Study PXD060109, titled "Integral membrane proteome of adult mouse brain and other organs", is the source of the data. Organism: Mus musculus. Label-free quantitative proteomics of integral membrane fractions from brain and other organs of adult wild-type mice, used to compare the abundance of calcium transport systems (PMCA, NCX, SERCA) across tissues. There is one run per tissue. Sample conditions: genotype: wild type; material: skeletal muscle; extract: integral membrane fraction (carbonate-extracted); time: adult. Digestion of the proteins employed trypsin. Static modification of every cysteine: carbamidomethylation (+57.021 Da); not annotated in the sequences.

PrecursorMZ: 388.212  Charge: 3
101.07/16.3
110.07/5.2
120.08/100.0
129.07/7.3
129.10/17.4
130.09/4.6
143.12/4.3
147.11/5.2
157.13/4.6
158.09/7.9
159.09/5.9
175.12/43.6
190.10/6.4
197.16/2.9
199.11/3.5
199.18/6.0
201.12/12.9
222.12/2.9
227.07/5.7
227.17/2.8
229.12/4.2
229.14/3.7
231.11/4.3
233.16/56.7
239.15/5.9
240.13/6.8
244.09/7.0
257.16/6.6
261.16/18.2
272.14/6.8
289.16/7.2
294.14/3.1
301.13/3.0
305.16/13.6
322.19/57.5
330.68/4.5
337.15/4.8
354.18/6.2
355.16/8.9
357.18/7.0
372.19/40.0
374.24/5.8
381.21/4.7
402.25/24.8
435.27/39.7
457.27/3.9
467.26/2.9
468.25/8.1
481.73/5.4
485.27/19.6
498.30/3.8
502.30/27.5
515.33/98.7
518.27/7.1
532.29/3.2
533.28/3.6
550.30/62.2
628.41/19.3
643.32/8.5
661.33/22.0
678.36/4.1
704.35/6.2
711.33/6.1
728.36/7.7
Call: KQDLQDLFR (0.99)
Modifications: none; Chemical formula: C51H83N15O16; Explained intensity: 65%; Backbone bonds with an ion: 7 of 8; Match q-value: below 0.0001; From protein: Carnitine O-palmitoyltransferase 1, muscle isoform (Cpt1b, Q924X2); Position in protein: 626-634; Neutral mass: 1161.614 Da; Residues the ladder does not order: K1-Q2
Fragment assignments:
101.07 → Q immonium
120.08 → b2-H2O++
158.09 → y1-NH3
175.12 → y1
201.12 → int DL-CO
229.12 → int DL
233.16 → int LF-CO
239.15 → b2-H2O
240.13 → b2-NH3
244.09 → int QD
257.16 → b2
261.16 → int LF
305.16 → y2-NH3
322.19 → y2
330.68 → y5-H2O++
354.18 → b3-H2O
355.16 → b3-NH3
357.18 → int QDL
372.19 → b3
435.27 → y3
457.27 → a4
467.26 → b4-H2O
468.25 → b4-NH3
485.27 → b4
532.29 → y4-H2O
533.28 → y4-NH3
550.30 → y4
661.33 → y5-NH3
678.36 → y5
711.33 → b6-NH3
728.36 → b6